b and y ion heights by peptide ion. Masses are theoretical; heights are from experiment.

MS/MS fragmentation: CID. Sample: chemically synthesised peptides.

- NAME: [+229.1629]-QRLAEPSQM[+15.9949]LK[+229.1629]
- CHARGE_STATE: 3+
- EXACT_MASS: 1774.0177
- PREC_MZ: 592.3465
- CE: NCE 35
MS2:
376.28		25 <y1>
414.25		100 <b5²⁺>
489.36		50 <y2>
643.84		25 <b9²⁺>

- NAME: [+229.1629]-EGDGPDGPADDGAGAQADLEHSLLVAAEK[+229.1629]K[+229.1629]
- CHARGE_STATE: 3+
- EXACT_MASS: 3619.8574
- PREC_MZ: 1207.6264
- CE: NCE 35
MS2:
359.21		3 <b1>
376.28		5 <y1>
416.23		1 <b2>
531.26		44 <b3>
588.28		3 <b4>
665.45		1 <y8²⁺>
685.34		1 <b5>
708.96		3 <y9²⁺>
733.53		8 <y2>
777.49		10 <y10²⁺>
800.36		82 <b6>
842.01		4 <y11²⁺>
857.38		5 <b7>
862.58		8 <y3>
898.56		22 <y12²⁺>
933.61		13 <y4>
954.44		3 <b8>
956.07		4 <y13²⁺>
991.59		5 <y14²⁺>
1004.65		25 <y5>
1025.47		5 <b9>
1055.62		1 <y15²⁺>
1091.14		3 <y16²⁺>
1102.98		8 <b21²⁺>
1103.72		18 <y6>
1119.65		6 <y17²⁺>
1140.50		19 <b10>
1146.50		9 <b22²⁺>
1155.17		14 <y18²⁺>
1183.68		52 <y19²⁺>
1216.80		9 <y7>
1241.19		26 <y20²⁺>
1255.53		32 <b11>
1259.58		13 <b24²⁺>
1298.70		6 <y21²⁺>
1309.11		13 <b25²⁺>
1312.55		1 <b12>
1329.89		9 <y8>
1334.22		9 <y22²⁺>
1344.63		9 <b26²⁺>
1380.15		4 <b27²⁺>
1382.75		6 <y23²⁺>
1383.59		8 <b13>
1411.26		100 <y24²⁺>
1416.92		13 <y9>
1440.61		3 <b14>
1444.67		3 <b28²⁺>
1468.77		10 <y25²⁺>
1511.64		5 <b15>
1517.30		4 <y26²⁺>
1545.81		91 <y27²⁺>
1553.98		10 <y10>
1623.30		6 <b29²⁺>
1631.83		9 <y29²⁺>
1639.70		3 <b16>
1683.02		3 <y11>
1710.74		3 <b17>
1796.10		4 <y12>
1825.77		9 <b18>
1911.13		3 <y13>
1938.85		4 <b19>
1982.17		1 <y14>

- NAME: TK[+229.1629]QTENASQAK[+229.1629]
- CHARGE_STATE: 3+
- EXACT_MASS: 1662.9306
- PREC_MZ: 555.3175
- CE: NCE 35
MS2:
230.16		3 <b2²⁺>
288.19		5 <y3²⁺>
331.71		7 <y4²⁺>
344.71		4 <b4²⁺>
367.22		2 <y5²⁺>
376.28		80 <y1>
409.23		9 <b5²⁺>
424.25		8 <y6²⁺>
447.31		100 <y2>
459.31		9 <b2>
466.26		11 <b6²⁺>
488.77		3 <y7²⁺>
501.77		75 <b7²⁺>
539.29		5 <y8²⁺>
545.29		20 <b8²⁺>
575.37		47 <y3>
587.37		8 <b3>
603.32		5 <y9²⁺>
609.32		64 <b9²⁺>
644.84		92 <b10²⁺>
662.40		61 <y4>
688.42		4 <b4>
733.44		10 <y5>
817.46		15 <b5>
847.48		8 <y6>
931.50		5 <b6>
976.53		1 <y7>
1002.54		6 <b7>
1089.57		3 <b8>

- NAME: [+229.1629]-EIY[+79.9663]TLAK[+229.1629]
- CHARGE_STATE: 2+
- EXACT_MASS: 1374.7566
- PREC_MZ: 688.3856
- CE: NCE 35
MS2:
331.23		30 <y4²⁺>
359.21		79 <b1>
376.28		83 <y1>
447.31		53 <y2>
472.30		45 <b2>
509.28		2 <y6²⁺>
560.40		38 <y3>
661.44		37 <y4>
715.33		15 <b3>
816.37		16 <b4>
904.47		41 <y5>
929.46		38 <b5>
1000.50		73 <b6>
1017.56		100 <y6>

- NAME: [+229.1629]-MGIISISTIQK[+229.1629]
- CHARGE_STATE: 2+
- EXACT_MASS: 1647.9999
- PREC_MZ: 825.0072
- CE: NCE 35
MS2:
361.21		19 <b1>
376.28		24 <y1>
418.23		38 <b2>
503.31		38 <y7²⁺>
504.33		46 <y2>
531.32		91 <b3>
616.39		8 <y9²⁺>
617.42		23 <y3>
644.40		61 <b4>
644.91		14 <y10²⁺>
718.47		27 <y4>
731.43		52 <b5>
805.50		87 <y5>
844.52		21 <b6>
918.58		33 <y6>
931.55		21 <b7>
1005.61		100 <y7>
1032.60		10 <b8>
1118.70		79 <y8>
1145.68		12 <b9>
1231.78		10 <y9>
1273.74		19 <b10>
1288.80		33 <y10>

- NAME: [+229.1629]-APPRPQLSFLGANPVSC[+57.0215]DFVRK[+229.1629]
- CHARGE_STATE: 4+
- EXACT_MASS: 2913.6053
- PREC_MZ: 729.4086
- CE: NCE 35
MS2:
301.21		11 <b1>
316.23		2 <y3²⁺>
326.21		4 <b4²⁺>
374.74		1 <b5²⁺>
376.28		13 <y1>
389.76		29 <y4²⁺>
398.26		2 <b2>
438.77		3 <b6²⁺>
447.27		3 <y5²⁺>
495.31		1 <b3>
507.94		1 <y11³⁺>
527.29		4 <y6²⁺>
532.38		1 <y2>
538.82		3 <b8²⁺>
564.64		1 <y13³⁺>
570.81		4 <y7²⁺>
612.36		9 <b9²⁺>
613.66		2 <y14³⁺>
620.34		3 <y8²⁺>
631.45		1 <y3>
642.67		4 <y15³⁺>
651.41		6 <b4>
668.90		34 <b10²⁺>
680.37		3 <y16³⁺>
697.41		30 <b11²⁺>
723.06		3 <y17³⁺>
732.93		6 <b12²⁺>
748.47		1 <b5>
755.41		2 <y18³⁺>
761.41		7 <y11²⁺>
778.51		3 <y4>
789.92		78 <y12²⁺>
807.44		4 <y19³⁺>
838.48		2 <b14²⁺>
839.79		2 <y20³⁺>
846.46		17 <y13²⁺>
872.14		88 <y21³⁺>
876.53		3 <b6>
888.01		9 <b15²⁺>
893.54		1 <y5>
919.99		100 <y14²⁺>
931.53		2 <b16²⁺>
963.51		11 <y15²⁺>
1020.05		6 <y16²⁺>
1053.57		1 <y6>
1069.06		19 <b18²⁺>
1084.08		2 <y17²⁺>
1132.61		12 <y18²⁺>
1140.60		5 <y7>
1142.59		4 <b19²⁺>
1192.13		1 <b20²⁺>
1223.71		1 <b9>
1336.79		2 <b10>
1578.90		1 <b13>

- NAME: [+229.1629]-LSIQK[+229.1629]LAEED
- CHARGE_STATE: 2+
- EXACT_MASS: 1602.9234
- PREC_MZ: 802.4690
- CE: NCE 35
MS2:
430.29		17 <b2>
514.85		52 <b5²⁺>
543.37		18 <b3>
571.39		42 <b6²⁺>
606.91		73 <b7²⁺>
631.35		2 <y9²⁺>
671.43		100 <b4>
735.95		99 <b9²⁺>
933.51		15 <y6>
1028.69		5 <b5>
1061.57		14 <y7>
1141.77		3 <b6>
1174.65		12 <y8>
1212.81		2 <b7>

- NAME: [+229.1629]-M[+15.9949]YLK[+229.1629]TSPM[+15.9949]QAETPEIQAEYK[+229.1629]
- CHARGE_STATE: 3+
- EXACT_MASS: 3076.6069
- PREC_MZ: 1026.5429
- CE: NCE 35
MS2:
376.28		4 <y1>
539.34		11 <y2>
599.85		4 <b6²⁺>
603.83		7 <y8²⁺>
668.38		7 <y3>
739.42		11 <y4>
754.40		7 <y11²⁺>
785.92		7 <b9²⁺>
821.44		18 <b10²⁺>
867.48		14 <y5>
885.96		25 <b11²⁺>
936.49		25 <b12²⁺>
940.47		7 <y14²⁺>
980.56		11 <y6>
983.99		100 <y15²⁺>
1010.61		4 <b4>
1049.53		7 <b14²⁺>
1106.08		4 <b15²⁺>
1170.10		4 <b16²⁺>
1198.69		7 <b6>
1205.62		11 <b17²⁺>
1206.66		61 <y8>
1213.14		4 <y17²⁺>
1270.14		11 <b18²⁺>
1307.70		18 <y9>
1351.68		7 <b19²⁺>
1436.75		11 <y10>
1507.78		4 <y11>

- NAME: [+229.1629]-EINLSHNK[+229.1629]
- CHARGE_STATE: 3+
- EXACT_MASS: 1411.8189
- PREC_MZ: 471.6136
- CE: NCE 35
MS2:
314.19		76 <y3²⁺>
357.71		20 <y4²⁺>
359.21		12 <b1>
376.28		36 <y1>
414.25		4 <y5²⁺>
462.26		18 <b6²⁺>
490.32		100 <y2>
519.28		33 <b7²⁺>
527.81		11 <y7²⁺>
586.34		36 <b3>
627.38		29 <y3>
699.42		27 <b4>
714.41		7 <y4>
786.46		52 <b5>

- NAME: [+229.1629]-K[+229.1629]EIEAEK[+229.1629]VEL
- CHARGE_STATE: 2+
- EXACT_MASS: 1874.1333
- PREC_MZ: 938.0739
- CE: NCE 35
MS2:
580.34		2 <y8²⁺>
587.43		18 <b1>
644.86		1 <y9²⁺>
716.47		23 <b2>
717.47		30 <y4>
758.47		67 <b7²⁺>
808.01		58 <b8²⁺>
829.55		13 <b3>
846.51		7 <y5>
872.53		100 <b9²⁺>
917.55		25 <y6>
958.60		28 <b4>
1029.63		11 <b5>
1046.59		12 <y7>
1158.68		28 <b6>
1159.68		27 <y8>
1288.72		16 <y9>
1515.93		1 <b7>

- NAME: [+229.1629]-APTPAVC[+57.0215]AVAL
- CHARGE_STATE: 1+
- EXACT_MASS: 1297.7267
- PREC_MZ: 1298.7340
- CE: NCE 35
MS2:
499.31		13 <b3>
667.40		15 <b5>
766.47		26 <b6>
800.43		11 <y8>
926.50		18 <b7>
997.53		40 <b8>
998.53		25 <y10>
1096.60		99 <b9>
1167.64		100 <b10>

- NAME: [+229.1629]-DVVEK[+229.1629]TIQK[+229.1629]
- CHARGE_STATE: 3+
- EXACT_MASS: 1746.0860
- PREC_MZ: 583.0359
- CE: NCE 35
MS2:
188.64		2 <y1²⁺>
252.67		1 <y2²⁺>
309.21		2 <y3²⁺>
345.20		37 <b1>
376.28		42 <y1>
444.27		21 <b2>
504.33		56 <y2>
515.32		30 <b5²⁺>
538.37		100 <y5²⁺>
543.33		27 <b3>
565.84		65 <b6²⁺>
602.89		28 <y6²⁺>
617.42		23 <y3>
622.39		32 <b7²⁺>
652.42		59 <y7²⁺>
672.38		46 <b4>
686.42		38 <b8²⁺>
701.96		62 <y8²⁺>
718.47		28 <y4>
1029.63		3 <b5>
1075.72		2 <y5>
1243.77		3 <b7>
1371.82		3 <b8>

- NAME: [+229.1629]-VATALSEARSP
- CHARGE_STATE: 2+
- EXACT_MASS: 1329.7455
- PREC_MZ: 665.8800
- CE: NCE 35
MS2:
203.10		2 <y2>
280.15		1 <y5²⁺>
329.24		30 <b1>
359.20		3 <y3>
400.28		23 <b2>
430.24		87 <y4>
501.32		23 <b3>
559.28		10 <y5>
564.83		100 <b9²⁺>
572.36		40 <b4>
608.35		90 <b10²⁺>
646.32		21 <y6>
685.44		32 <b5>
759.40		18 <y7>
772.48		24 <b6>
830.44		18 <y8>
901.52		93 <b7>
931.48		28 <y9>
972.56		14 <b8>
1002.52		67 <y10>
1128.66		1 <b9>